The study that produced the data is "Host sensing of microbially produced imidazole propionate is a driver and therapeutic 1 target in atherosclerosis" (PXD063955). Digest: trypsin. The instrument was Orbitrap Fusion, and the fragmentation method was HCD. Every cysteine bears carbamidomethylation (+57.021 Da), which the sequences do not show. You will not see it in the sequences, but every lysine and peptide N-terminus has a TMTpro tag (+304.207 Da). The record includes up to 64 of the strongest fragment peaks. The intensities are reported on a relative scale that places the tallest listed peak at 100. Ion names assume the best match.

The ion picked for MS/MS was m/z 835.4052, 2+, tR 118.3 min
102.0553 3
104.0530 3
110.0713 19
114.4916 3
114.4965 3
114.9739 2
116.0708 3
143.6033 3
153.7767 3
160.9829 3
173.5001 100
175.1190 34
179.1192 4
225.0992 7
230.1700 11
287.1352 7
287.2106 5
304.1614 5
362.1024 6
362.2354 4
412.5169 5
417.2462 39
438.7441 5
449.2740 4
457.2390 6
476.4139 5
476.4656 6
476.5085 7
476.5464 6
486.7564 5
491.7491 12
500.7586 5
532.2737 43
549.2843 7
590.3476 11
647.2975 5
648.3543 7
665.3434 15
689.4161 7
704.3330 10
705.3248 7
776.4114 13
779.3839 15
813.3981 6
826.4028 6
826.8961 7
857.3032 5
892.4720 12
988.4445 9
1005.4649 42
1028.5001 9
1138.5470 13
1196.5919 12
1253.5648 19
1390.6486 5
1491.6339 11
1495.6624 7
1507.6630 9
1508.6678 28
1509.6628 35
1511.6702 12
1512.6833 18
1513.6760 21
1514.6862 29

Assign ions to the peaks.
y1 +R 175.12; y2 +E 304.16; y3 +I 417.25; y4 +D 532.27; y5 +D 647.30; y8 +NLM 1005.46; b1 +G 362.24; b2 +S 449.27; b4 +TD 665.34; b5 +N 779.38; b6 +L 892.47; b8 +MD 1138.55; b9 +D 1253.56; y2-NH3 287.14; y8-NH3 988.44; parent-H2O²⁺ 826.40; parent-NH3²⁺ 826.90; MDD internal 362.10; immonium E 102.06; immonium M 104.05

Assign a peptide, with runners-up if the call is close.
1. GSTDNLMDDIER, probability 99%

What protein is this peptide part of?
T-complex protein 1 subunit theta (Cct8, P42932), residues 379 to 390 (other genes whose proteins hold it: 1).

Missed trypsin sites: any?
No, none.

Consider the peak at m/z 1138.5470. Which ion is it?
m/z 1138.5470 is labelled b8, which refers to the first 8 residues (GSTDNLMD), charge 1+.